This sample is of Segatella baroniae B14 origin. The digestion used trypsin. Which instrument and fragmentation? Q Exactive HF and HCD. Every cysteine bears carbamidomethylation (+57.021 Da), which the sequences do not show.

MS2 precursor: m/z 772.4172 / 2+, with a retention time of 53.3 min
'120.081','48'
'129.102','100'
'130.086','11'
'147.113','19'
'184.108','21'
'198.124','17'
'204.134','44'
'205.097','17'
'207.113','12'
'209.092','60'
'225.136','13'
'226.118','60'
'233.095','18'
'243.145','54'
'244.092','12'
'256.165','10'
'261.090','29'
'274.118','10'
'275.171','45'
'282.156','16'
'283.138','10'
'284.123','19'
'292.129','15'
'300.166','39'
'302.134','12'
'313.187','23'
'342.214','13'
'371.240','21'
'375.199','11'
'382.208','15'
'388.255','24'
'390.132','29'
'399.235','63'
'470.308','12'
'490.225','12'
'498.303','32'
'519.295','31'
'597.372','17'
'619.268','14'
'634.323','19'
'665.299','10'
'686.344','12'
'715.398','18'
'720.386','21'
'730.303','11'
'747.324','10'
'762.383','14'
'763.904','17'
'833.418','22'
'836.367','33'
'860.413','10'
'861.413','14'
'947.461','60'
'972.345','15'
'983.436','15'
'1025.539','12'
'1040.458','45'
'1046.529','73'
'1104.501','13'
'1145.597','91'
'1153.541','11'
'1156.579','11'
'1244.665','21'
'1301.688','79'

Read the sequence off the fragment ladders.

The neutral mass of the precursor (m/z 772.4172, 2+) is 1542.820 Da.

y ladder, starting at 19.018 for water plus a proton, read from the C-terminus:
y1 147.113: +128.095 = K
y2 204.134: +57.021 = G
y3 275.171: +71.037 = A
y4 388.255: +113.084 = L/I
y5 519.295: +131.040 = M
y6 634.323: +115.028 = D
y7 762.383: +128.060 = Q
y8 833.418: +71.035 = A
y9 947.461: +114.043 = N
y10 1046.529: +99.068 = V
y11 1145.597: +99.068 = V
y12 1244.665: +99.068 = V
y13 1301.688: +57.023 = G
Mass difference, last y ion to MH+: 242.14 = a mass that would fit E + L/I, or K + N

In the b series, reading runs from the N-terminus and begins at a proton (1.007):
b2 243.145: +242.138 = a mass that would fit E + L/I, or K + N
b3 300.166: +57.021 = G
b4 399.235: +99.069 = V
b5 498.303: +99.068 = V
b6 597.372: +99.069 = V
b 1025.539: +428.167 = unidentified residues
b 1156.579: +131.040 = M

That gives (242.138 Da)GVVVNAQDMLAGK; these steps do not settle the rest. L is written for L/I.

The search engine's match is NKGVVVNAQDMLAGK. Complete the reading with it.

NK accounts for the 242.138 gap (calc. 242.138).
The peptide's calculated mass is 1542.819 Da.

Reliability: near certain, 99%
Labelled peaks: 147.113 y1+ +K; 204.134 y2+ +G; 275.171 y3+ +A; 388.255 y4+ +L; 519.295 y5+ +M; 634.323 y6+ +D; 762.383 y7+ +Q; 833.418 y8+ +A; 947.461 y9+ +N; 1046.529 y10+ +V; 1145.597 y11+ +V; 1244.665 y12+ +V; 1301.688 y13+ +G; 715.398 y14++ +K; 243.145 b2+ +NK; 300.166 b3+ +G; 399.235 b4+ +V; 498.303 b5+ +V; 597.372 b6+ +V; 1025.539 b10+; 1156.579 b11+ +M; 129.102 y1-H2O+; 130.086 y1-NH3+; 225.136 b2-H2O+; 226.118 b2-NH3+; 282.156 b3-H2O+; 283.138 b3-NH3+; 382.208 b4-NH3+; 371.240 a4+; 470.308 a5+; 763.904 precursor-NH3++; 244.092 int QD; 256.165 int GVV; 313.187 int VVN